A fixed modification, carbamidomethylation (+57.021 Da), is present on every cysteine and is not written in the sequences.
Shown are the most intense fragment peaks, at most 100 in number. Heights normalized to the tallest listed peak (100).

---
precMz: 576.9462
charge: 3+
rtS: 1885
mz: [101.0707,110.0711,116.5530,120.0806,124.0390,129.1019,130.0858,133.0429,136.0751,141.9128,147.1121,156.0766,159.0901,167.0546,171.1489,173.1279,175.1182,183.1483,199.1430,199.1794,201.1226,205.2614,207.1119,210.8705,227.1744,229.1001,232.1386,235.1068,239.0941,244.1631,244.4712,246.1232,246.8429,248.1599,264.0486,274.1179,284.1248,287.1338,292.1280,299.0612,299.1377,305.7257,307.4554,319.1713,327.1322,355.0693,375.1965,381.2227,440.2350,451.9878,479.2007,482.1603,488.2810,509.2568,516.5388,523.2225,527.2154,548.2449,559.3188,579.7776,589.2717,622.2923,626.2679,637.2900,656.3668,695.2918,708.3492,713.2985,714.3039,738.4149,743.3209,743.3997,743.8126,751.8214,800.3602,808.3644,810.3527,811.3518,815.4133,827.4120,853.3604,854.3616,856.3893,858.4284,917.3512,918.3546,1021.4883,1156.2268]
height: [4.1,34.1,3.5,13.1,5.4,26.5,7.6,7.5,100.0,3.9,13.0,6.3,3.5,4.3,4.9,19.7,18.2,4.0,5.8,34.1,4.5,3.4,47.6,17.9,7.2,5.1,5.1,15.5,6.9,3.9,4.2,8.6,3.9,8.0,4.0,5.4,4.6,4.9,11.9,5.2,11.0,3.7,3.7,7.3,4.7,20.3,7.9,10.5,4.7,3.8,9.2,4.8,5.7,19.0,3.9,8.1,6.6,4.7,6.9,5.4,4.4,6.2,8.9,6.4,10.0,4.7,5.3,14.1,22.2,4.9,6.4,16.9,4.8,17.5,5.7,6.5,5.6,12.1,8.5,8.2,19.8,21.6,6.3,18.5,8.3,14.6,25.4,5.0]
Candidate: LINDDHYDSPAIAER
Certainty: firm
Modifications: none
Molecular formula: C74H113N21O27
Error: +3.1 ppm
Matched intensity: 37%
Bonds covered: 12 of 14
Observed mass: 1727.817 Da
Residues whose order the peaks leave open: N3-D4, A13-E14
Ion assignments:
110.0711 immonium H
136.0751 immonium Y
175.1182 y1
199.1794 a2
227.1744 b2
287.1338 y2-NH3
375.1965 y3
482.1603 internal-NDDH
488.2810 y4
559.3188 y5
579.7776 y10^2
637.2900 y11^2
656.3668 y6
743.3997 y7
751.8214 y13^2
808.3644 y14^2
854.3616 b7-NH3
858.4284 y8
1021.4883 y9

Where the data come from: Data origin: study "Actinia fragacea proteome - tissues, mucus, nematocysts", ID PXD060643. Biological source: Actinia fragacea. The proteins were cleaved with trypsin. What were the spectra measured on? Q Exactive HF.